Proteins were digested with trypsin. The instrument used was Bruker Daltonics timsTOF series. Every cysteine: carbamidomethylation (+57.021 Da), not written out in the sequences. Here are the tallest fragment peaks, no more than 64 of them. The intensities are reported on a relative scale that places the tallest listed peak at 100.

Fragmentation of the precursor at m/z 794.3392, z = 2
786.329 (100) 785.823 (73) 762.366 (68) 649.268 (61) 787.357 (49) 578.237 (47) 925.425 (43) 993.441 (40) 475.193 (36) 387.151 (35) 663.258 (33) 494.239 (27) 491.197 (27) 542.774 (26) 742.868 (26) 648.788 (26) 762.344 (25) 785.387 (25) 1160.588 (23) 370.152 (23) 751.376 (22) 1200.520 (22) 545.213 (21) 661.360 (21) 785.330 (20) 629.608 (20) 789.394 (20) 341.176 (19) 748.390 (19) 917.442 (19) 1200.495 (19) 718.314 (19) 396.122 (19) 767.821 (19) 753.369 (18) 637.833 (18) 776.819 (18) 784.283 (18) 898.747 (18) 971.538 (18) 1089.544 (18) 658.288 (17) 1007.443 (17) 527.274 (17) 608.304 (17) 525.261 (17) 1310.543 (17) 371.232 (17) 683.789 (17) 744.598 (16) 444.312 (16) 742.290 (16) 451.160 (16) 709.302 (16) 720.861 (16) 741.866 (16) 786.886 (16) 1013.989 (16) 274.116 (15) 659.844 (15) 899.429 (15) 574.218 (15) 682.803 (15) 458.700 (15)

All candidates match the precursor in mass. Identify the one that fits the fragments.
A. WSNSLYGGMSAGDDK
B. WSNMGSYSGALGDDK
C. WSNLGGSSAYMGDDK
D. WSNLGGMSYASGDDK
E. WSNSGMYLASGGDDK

WSNSGMYLASGGDDK, labeled E. b and y ions matched to peaks: 3 for A, 5 for B, 2 for C, 2 for D and 8 for E.

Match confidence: 0.99
Ions assigned:
- y(6), 578.237
- y(7), 649.268
- y(8), 762.366
- y(9), 925.425
- y(12), 1200.520
- b(2), 274.116
- b(4), 475.193
- b(6), 663.258
- y(13)-18^2, 648.788
- b(3)-18, 370.152
- precursor-18^2, 785.330
- precursor-17^2, 785.823
- precursor-17^2 13C, 786.329